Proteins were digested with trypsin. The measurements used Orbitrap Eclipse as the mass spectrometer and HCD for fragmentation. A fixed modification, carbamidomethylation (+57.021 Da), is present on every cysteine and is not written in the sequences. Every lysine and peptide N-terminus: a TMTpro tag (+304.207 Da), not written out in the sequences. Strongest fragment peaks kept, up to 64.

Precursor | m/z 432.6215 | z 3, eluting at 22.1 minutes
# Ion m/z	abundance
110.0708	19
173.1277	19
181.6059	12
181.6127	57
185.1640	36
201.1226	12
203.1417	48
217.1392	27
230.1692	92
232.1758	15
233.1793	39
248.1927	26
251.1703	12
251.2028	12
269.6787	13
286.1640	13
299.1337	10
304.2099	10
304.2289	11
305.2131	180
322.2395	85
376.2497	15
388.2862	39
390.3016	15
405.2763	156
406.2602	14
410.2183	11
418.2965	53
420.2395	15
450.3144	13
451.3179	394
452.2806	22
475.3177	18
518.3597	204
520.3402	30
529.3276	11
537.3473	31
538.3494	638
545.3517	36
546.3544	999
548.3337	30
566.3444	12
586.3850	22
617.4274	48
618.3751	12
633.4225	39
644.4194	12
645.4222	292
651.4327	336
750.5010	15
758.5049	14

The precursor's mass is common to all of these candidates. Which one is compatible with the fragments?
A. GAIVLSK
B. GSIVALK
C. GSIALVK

Answer: A
Matched b and y ions stand at 8 for A, 1 for B and 1 for C.

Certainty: 85%
Peak labels: int. LS-CO = 173.13, int. LS = 201.12, y_2^2 = 269.68, whole tag = 305.21, a_2 = 405.28, y_1 = 451.32, a_3 = 518.36, y_2-H2O = 520.34, y_2 = 538.35, b_3 = 546.35, a_4 = 617.43, y_3-H2O = 633.42, b_4 = 645.42, y_3 = 651.43, y_4 = 750.50, b_5 = 758.50